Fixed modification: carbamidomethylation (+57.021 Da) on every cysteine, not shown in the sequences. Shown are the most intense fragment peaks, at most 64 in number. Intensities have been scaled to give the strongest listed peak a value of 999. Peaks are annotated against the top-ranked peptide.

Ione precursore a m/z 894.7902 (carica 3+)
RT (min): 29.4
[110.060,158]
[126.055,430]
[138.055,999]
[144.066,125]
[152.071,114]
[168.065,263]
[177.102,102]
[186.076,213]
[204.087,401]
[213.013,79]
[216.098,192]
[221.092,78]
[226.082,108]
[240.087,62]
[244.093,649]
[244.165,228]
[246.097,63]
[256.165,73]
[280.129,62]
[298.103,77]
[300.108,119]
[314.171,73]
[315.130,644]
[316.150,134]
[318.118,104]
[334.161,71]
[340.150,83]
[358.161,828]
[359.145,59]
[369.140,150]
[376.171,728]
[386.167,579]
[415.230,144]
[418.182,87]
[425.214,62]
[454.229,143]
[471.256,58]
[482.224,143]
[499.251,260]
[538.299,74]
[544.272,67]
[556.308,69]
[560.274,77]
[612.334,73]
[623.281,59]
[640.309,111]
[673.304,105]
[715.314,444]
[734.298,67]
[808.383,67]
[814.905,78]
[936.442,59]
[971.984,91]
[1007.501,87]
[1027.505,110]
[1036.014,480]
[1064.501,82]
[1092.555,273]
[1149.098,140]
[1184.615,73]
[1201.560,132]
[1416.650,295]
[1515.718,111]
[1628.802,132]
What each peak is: 244.165 [y2 +PK], 415.230 [y4 +GN], 544.272 [y5 +E], 808.383 [y7 +TY], 936.442 [y8 +Q], 1064.501 [y9 +Q], 1201.560 [y10 +H], 1416.650 [y12 +SQ], 1515.718 [y13 +V], 1628.802 [y14 +L], 814.905 [y14(2+)], 971.984 [y17(2+) +NTV], 1007.501 [y18(2+) +A], 1036.014 [y19(2+) +G], 1092.555 [y20(2+) +L], 1149.098 [y21(2+) +L], 1184.615 [y22(2+) +A], 244.093 [b2 +NE], 315.130 [b3 +A], 386.167 [b4 +A], 499.251 [b5 +L], 612.334 [b6 +L], 1027.505 [y19-NH3(2+)], 226.082 [b2-H2O], 298.103 [b3-NH3], 369.140 [b4-NH3], 482.224 [b5-NH3], 216.098 [a2], 471.256 [a5], 256.165 [int. AAL]
Possible sequences:
* NEAALLGANTVLVSQHQQTYEGNPK (confidence 99%)
Modified residues: none; Monoisotopic mass: 2681.3409 Da; Bond coverage: 17 of 24; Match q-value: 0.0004; From protein: Putative outer membrane lipoprotein (lpg1026, Q5ZWQ9); Residues: 80-104; Organism: Legionella pneumophila

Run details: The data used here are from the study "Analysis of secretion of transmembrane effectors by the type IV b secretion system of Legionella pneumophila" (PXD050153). Derived from Legionella pneumophila. Cleaved with trypsin. Recorded with HCD fragmentation (instrument: Q Exactive).